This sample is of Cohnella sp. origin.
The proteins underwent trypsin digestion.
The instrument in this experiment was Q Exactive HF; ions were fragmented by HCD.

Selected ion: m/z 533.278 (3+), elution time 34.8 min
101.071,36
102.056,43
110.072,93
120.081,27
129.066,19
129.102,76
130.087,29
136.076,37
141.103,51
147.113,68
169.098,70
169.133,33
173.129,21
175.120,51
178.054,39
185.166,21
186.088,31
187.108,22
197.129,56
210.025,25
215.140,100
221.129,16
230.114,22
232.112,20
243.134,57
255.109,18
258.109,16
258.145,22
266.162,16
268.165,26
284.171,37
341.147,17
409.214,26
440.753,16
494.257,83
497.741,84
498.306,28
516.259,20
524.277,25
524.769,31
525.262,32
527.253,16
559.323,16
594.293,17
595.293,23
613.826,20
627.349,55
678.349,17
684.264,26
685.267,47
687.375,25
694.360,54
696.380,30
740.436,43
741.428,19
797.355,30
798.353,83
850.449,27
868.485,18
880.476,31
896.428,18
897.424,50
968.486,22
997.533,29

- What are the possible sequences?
  IEETQEQIETLHK (confidence 99%)

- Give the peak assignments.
  y1 at 147.113 | y2 at 284.171 | y4 at 498.306 | y5 at 627.349 | y6 at 740.436 | y7 at 868.485 | y8 at 997.533 | y10²⁺ at 613.826 | y11²⁺ at 678.349 | b2 at 243.134 | y1-H2O at 129.102 | y1-NH3 at 130.087 | y2-H2O at 266.162 | a2 at 215.140 | immonium Q at 101.071 | immonium E at 102.056 | immonium H at 110.072

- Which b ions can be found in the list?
  b2.

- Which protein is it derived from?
  Ribonuclease Y (rny, A0ABT6TII5, Cohnella hashimotonis), residues 119 to 131.

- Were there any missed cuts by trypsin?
  No missed cleavages.